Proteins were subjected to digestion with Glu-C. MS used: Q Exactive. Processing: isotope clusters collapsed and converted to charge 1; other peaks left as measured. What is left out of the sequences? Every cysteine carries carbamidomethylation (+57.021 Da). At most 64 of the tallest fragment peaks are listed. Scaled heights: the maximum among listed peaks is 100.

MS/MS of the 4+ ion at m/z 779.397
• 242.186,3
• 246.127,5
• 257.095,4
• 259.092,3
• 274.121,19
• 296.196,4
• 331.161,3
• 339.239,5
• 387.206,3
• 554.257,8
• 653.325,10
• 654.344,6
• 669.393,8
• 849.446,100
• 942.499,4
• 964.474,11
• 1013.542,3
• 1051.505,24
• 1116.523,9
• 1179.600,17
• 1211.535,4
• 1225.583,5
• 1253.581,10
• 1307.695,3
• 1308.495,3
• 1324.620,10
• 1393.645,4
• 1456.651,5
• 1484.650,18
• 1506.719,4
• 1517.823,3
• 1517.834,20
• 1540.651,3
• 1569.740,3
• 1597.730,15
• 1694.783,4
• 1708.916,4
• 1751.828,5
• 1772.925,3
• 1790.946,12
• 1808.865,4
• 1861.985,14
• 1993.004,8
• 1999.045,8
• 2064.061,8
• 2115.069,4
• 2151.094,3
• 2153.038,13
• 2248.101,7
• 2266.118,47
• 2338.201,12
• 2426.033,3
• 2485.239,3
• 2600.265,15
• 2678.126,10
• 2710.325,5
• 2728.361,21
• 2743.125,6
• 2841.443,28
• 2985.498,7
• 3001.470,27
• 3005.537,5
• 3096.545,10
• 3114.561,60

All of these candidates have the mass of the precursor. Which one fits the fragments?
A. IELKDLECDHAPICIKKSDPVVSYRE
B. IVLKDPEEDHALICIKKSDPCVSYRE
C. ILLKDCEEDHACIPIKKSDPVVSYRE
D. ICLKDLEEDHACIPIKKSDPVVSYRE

The answer is D. Tally of matched b and y ions: 19 for A, 3 for B, 22 for C and 27 for D.

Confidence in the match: confident, 99%
Peak identities:
mz,ion
849.446,y7
3114.561,parent
2266.118,b19
2841.443,y24
3001.470,y25
1051.505,y9
2728.361,y23
1517.834,y13
274.121,b2
1484.650,b12
1179.600,y10
2600.265,y22
1597.730,b13
1861.985,y16
1790.946,y15
964.474,y8
653.325,y5
1253.581,b10
1324.620,b11
1116.523,b9
1999.045,y17
2064.061,b17
669.393,internal PIKKSD
554.257,y4
2248.101,b19-H2O
246.127,a2
339.239,internal PIK
1456.651,a12
1225.583,a10
1694.783,b14
296.196,internal PVV
2485.239,y21
259.092,internal EE
387.206,b3
1772.925,y15-H2O
242.186,internal LK
1569.740,a13
331.161,internal KSD
1307.695,y11
2151.094,b18